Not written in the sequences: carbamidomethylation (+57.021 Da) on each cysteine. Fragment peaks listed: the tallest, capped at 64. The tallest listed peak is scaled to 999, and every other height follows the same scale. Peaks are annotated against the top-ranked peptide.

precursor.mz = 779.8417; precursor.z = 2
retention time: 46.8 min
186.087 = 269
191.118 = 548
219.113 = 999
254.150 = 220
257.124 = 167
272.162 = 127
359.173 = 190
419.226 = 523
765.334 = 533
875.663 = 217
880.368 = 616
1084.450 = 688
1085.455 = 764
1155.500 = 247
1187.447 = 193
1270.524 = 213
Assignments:
186.087  int. AN
191.118  a2
219.113  b2
257.124  int. AAN
419.226  y5
765.334  y9
880.368  y10
1084.450  y12
1085.455  y12 M+1
1155.500  y13
Interpretation: FAANAGFDSSGDGGTGK
Match confidence: strong, 90%
Formula: C65H95N19O26; Matched intensity: 82%; Backbone bonds with an ion: 6 of 16; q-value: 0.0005; Source protein: THH1/TOM1/TOM3 domain-containing protein (THAPSDRAFT_3564, B8BY52); Location: 256-272; Measured neutral mass: 1557.669 Da

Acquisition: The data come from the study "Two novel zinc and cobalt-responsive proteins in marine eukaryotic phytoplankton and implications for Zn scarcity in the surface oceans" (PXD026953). Sample details: organism: Thalassiosira pseudonana; strain: CCMP1335; material: whole cells; treatment: cobalt added (no zinc); time: log phase; medium: EDTA-buffered trace metal seawater medium. The proteins underwent trypsin digestion. Data were collected on Q Exactive.